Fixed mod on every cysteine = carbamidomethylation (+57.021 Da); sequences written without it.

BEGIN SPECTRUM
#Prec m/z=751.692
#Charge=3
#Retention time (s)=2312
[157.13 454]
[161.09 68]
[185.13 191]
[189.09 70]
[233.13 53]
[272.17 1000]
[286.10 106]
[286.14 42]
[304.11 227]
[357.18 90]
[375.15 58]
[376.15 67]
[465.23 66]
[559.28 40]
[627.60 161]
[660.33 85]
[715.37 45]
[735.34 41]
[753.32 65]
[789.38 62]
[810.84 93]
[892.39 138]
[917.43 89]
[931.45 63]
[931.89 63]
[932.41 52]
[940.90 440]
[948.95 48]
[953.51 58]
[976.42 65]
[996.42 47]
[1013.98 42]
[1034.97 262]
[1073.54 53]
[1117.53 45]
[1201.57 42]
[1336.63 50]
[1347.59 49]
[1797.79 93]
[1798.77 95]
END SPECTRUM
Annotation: [(157.13, "a2"), (185.13, "b2"), (272.17, "y2"), (286.14, "internal-LGD"), (357.18, "b4"), (559.28, "y5"), (660.33, "y6"), (735.34, "y13^2"), (789.38, "y7"), (892.39, "y16^2"), (917.43, "y8"), (948.95, "y17^2"), (1034.97, "y19^2"), (1073.54, "y10"), (1201.57, "y11"), (1336.63, "b13")]
Candidate: ALGDIDAQHMQGVQETATDPR (almost certain)
PTMs: none; Molecular formula: C92H149N29O35S; Monoisotopic mass: 2252.0492 Da; Bond coverage: 11 of 20
Probable second peptide in the scan: TSDAPYDSADDWSEHISSSGK/3 at m/z 752.32, with b2 189.09, b3 304.11, b4 375.15, y5 465.23, y7 715.37, y10 1117.53, y12 1347.59

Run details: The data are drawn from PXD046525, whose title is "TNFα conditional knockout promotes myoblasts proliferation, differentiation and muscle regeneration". Sample: Mus musculus. The sample: material: primary myoblasts; genotype: floxed control (Tnf flox); time: 2 days differentiation; extract: nuclear protein fraction. enzyme=trypsin. Acquired on Orbitrap Exploris 480 with HCD.